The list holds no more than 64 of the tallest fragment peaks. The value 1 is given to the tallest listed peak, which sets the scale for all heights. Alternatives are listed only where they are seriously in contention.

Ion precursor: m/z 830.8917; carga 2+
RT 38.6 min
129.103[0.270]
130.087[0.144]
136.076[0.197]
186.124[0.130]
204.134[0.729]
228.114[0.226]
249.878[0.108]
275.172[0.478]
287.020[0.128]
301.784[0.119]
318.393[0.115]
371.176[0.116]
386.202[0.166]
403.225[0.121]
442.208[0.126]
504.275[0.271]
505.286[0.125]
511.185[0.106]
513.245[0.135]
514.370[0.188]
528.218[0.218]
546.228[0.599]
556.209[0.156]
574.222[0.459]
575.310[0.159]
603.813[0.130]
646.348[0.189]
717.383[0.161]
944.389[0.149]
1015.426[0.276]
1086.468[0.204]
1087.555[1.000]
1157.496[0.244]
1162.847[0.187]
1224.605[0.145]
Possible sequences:
1. YDGTHPC(+57.02)LAAATQAGK | 0.99
Modifications: carbamidomethylation on C7 | Elemental formula: C70H109N21O24S | Monoisotopic mass: 1659.7675 Da | Mass error: +0.8 ppm | Intensity explained: 80% | Residues the ladder does not order: Y1-T4, P6-L8, G15-K16
Explained peaks:
129.103[0.270] y1-H2O
130.087[0.144] y1-NH3
136.076[0.197] Imm-Y
186.124[0.130] y2-H2O
204.134[0.729] y2
228.114[0.226] unknown
249.878[0.108] unknown
275.172[0.478] y3
287.020[0.128] unknown
301.784[0.119] unknown
318.393[0.115] unknown
371.176[0.116] unknown
386.202[0.166] y4-NH3
403.225[0.121] y4
442.208[0.126] int(PC(+57.02)LA)
504.275[0.271] y5
505.286[0.125] unknown
511.185[0.106] unknown
513.245[0.135] int(PC(+57.02)LAA)
514.370[0.188] unknown
528.218[0.218] unknown
546.228[0.599] a5
556.209[0.156] b5-H2O
574.222[0.459] b5
575.310[0.159] y6
603.813[0.130] y12-H2O++
646.348[0.189] y7
717.383[0.161] y8
944.389[0.149] b8
1015.426[0.276] b9
1086.468[0.204] b10
1087.555[1.000] y11
1157.496[0.244] b11
1162.847[0.187] unknown
1224.605[0.145] y12

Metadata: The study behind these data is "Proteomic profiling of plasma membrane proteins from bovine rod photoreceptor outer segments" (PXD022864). Organisms in this study: Bos taurus and Mus musculus. Enzyme: trypsin. Precursors were fragmented using HCD; instrument: Q Exactive HF.